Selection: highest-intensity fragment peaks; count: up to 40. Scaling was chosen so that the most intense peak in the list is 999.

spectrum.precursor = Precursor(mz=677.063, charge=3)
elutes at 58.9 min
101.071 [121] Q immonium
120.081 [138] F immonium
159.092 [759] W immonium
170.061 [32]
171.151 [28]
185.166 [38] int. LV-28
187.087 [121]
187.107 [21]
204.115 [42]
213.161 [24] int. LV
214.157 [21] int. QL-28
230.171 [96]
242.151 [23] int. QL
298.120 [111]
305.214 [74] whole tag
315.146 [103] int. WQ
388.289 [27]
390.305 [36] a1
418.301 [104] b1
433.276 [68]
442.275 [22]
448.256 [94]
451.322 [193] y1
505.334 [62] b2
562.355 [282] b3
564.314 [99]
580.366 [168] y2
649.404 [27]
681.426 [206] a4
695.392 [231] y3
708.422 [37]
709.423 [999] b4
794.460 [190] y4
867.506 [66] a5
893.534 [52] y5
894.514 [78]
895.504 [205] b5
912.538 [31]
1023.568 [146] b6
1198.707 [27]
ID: (+304.21)-LSGFWQLVVDEK(+304.21) (confidence 0.99)
Calculated monoisotopic mass: 2028.1541 Da | Share of listed intensity explained: 82% | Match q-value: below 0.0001 | Protein match: Stalled ribosome sensor GCN1 (Gcn1, E9PVA8) | Residues: 510-521 | Order not fixed by the main ion series: none

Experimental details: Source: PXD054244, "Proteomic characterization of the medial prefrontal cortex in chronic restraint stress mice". The sample derives from Mus musculus. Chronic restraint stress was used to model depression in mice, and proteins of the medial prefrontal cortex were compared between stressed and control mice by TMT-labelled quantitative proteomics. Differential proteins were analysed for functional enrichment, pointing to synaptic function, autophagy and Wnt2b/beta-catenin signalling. Sample details: material: medial prefrontal cortex. Digestion of the proteins employed trypsin. The spectra were recorded on Orbitrap Fusion Lumos.